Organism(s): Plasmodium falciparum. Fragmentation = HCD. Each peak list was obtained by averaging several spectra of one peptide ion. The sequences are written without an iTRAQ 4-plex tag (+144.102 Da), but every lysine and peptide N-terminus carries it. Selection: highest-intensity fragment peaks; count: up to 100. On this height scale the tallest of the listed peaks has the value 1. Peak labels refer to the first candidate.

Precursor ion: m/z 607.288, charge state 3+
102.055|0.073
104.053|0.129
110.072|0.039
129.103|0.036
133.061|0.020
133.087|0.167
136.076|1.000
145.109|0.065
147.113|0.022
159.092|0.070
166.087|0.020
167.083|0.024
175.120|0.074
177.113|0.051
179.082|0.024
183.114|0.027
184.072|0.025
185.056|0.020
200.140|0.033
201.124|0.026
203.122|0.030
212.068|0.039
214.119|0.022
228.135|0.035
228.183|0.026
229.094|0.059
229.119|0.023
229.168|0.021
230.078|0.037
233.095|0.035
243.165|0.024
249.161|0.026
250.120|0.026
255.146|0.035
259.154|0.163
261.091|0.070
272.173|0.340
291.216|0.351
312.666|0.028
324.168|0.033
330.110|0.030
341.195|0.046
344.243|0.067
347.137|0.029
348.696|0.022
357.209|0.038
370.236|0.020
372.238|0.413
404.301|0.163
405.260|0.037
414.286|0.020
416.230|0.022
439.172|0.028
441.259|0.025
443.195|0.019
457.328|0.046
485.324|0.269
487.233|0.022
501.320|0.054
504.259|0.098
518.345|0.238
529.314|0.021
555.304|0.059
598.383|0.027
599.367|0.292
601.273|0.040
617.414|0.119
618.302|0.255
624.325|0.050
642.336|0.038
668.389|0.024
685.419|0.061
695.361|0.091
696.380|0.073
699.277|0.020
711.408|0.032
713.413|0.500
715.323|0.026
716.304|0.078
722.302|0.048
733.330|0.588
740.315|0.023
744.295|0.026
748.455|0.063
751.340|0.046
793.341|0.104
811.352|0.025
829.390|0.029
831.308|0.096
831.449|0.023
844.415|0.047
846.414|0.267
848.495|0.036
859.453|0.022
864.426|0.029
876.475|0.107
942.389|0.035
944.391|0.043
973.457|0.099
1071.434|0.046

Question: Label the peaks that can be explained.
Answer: 136.076 [immonium Y] | 145.109 [cleaved tag] | 175.120 [y(1)] | 200.140 [int IN-CO] | 201.124 [int ID-CO] | 228.135 [int IN] | 229.094 [int NN] | 229.119 [int ID] | 230.078 [int DN] | 255.146 [y(2)-NH3] | 259.154 [b(1)] | 272.173 [y(2)] | 341.195 [y(3)-H3PO4] | 344.243 [a(2)] | 372.238 [b(2)] | 439.172 [y(3)] | 457.328 [a(3)] | 485.324 [b(3)] | 504.259 [y(4)-H3PO4] | 599.367 [b(4)] | 618.302 [y(5)-H3PO4] | 685.419 [a(5)] | 696.380 [b(5)-NH3] | 713.413 [b(5)] | 733.330 [y(6)-H3PO4] | 831.308 [y(6)] | 846.414 [y(7)-H3PO4] | 859.453 [b(6)-NH3] | 876.475 [b(6)] | 944.391 [y(7)]

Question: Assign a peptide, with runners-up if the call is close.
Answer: NIINNYIDNYS[+79.9663]PR
ID confidence: firm

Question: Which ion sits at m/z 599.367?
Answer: Peak at m/z 599.367, assigned b(4): the first 4 residues (NIIN), charge 1+.

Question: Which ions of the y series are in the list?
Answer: y1, y2, y3, y6 and y7.

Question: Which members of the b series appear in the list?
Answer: b1, b2, b3, b4, b5 and b6.